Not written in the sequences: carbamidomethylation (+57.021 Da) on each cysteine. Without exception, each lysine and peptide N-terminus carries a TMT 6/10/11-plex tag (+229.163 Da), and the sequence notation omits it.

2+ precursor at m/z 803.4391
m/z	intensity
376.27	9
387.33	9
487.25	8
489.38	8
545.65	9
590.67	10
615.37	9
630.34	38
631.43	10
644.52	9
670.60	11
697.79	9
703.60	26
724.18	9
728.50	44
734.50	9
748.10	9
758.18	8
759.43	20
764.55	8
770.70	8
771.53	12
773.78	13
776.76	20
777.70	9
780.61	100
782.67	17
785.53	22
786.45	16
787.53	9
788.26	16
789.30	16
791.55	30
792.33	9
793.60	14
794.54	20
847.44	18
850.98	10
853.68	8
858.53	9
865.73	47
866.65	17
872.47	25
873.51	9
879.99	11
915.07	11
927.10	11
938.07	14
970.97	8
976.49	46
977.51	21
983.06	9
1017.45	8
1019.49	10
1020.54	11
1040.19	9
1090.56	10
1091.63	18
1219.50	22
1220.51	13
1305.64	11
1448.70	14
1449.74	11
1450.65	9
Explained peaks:
| m/z | ion |
|---|---|
| 387.33 | y3 |
| 734.50 | y6 |
| 847.44 | y7 |
| 976.49 | y8 |
| 1091.63 | y9 |
| 1305.64 | y11 |
| 630.34 | b4 |
| 759.43 | b5 |
| 872.47 | b6 |
| 1019.49 | b7 |
| 1090.56 | b8 |
| 1219.50 | b9 |
| 487.25 | a3 |
| 794.54 | p-H2O++ |
| 631.43 | b4 M+1 |
| 873.51 | b6 M+1 |
| 977.51 | y8 M+1 |
| 1220.51 | b9 M+1 |
Peptide call: AS(+27.99)VDELFAEIVR (85%)
Chemical formula: C69[13C]4H117N16[15N]O23; Calculated monoisotopic mass: 1604.8613 Da; Precursor mass error: +1.5 ppm; Matched intensity: 31%; Backbone bonds with an ion: 8 of 11; Organism: Homo sapiens; Observed mass: 1604.864 Da; Order not shown by the fragments: S2-V3, I10-R12

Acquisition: The sample analysed here came from Homo sapiens. Sample details: strain: OCI-AML3; material: cells. Peptides were generated by digestion with trypsin. The method of fragmentation was CID. Fragment tolerance: 0.5 m/z.